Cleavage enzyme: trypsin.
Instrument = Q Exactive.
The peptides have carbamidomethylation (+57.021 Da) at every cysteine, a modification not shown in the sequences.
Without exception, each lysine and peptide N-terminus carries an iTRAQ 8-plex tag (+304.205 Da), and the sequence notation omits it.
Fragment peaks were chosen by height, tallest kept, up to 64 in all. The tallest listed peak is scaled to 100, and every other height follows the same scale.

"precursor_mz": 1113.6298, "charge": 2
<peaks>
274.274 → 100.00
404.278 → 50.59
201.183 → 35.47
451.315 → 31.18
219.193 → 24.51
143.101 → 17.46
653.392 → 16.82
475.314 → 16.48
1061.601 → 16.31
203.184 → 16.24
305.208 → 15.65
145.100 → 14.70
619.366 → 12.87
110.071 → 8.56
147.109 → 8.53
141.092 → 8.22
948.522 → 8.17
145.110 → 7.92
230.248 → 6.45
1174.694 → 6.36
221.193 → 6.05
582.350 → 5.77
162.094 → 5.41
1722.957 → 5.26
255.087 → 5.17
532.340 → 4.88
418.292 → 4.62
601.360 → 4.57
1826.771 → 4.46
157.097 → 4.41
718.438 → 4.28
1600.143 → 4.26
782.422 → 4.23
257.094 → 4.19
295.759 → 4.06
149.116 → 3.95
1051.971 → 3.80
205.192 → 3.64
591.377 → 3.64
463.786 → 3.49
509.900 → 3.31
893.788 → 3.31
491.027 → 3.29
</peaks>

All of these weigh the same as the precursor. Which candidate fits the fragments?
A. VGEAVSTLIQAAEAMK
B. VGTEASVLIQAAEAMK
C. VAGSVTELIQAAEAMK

VAGSVTELIQAAEAMK, listed as C. Match counts for b and y ions: 7 for A, 7 for B and 11 for C.

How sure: 0.99
Peak labels: [(305.208, "tag ion"), (404.278, "b1"), (451.315, "y1"), (475.314, "b2"), (532.340, "b3"), (582.350, "y2"), (601.360, "b4-H2O"), (619.366, "b4"), (653.392, "y3"), (718.438, "b5"), (782.422, "y4"), (948.522, "b7"), (1061.601, "b8"), (1174.694, "b9")]